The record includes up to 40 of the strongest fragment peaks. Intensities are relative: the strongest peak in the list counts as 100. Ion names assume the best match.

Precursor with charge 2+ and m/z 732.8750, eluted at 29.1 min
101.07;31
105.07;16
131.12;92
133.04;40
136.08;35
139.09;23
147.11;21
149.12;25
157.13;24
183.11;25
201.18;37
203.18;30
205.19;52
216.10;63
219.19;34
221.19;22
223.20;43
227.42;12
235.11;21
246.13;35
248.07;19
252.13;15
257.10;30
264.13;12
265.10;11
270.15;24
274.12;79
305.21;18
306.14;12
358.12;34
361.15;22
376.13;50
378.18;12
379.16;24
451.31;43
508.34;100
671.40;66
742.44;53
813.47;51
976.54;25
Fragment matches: 451.31 y1 +K[iTRAQ8plex] | 508.34 y2 +G | 671.40 y3 +Y | 742.44 y4 +A | 813.47 y5 +A | 976.54 y6 +Y | 274.12 b2 +IC[Carbamidomethyl] | 361.15 b3 +S | 246.13 a2 | 306.14 internal-YAA | 358.12 internal-C[Carbamidomethyl]SQ-H2O | 376.13 internal-C[Carbamidomethyl]SQ | 379.16 internal-SQY | 101.07 immonium Q | 133.04 immonium C(cam) | 136.08 immonium Y
Leading candidate: IC[Carbamidomethyl]SQYAAYGK[iTRAQ8plex] - 0.99
Modifications: carbamidomethylation on C2 and an iTRAQ 8-plex tag on K10; Formula: C58[13C]7H101N16[15N]O19S; Mass error: -2.1 ppm; Backbone bonds with an ion: 8 of 9; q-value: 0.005; Order not fixed by the main ion series: I1-C2

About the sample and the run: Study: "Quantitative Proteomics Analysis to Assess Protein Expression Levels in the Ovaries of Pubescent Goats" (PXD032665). The sample originates from Capra hircus. Sample conditions: strain: Anhui white goat; material: ovary; itraq mix: prepubertal and pubertal ovaries. Digestion: trypsin. Instrument of acquisition: Q Exactive HF.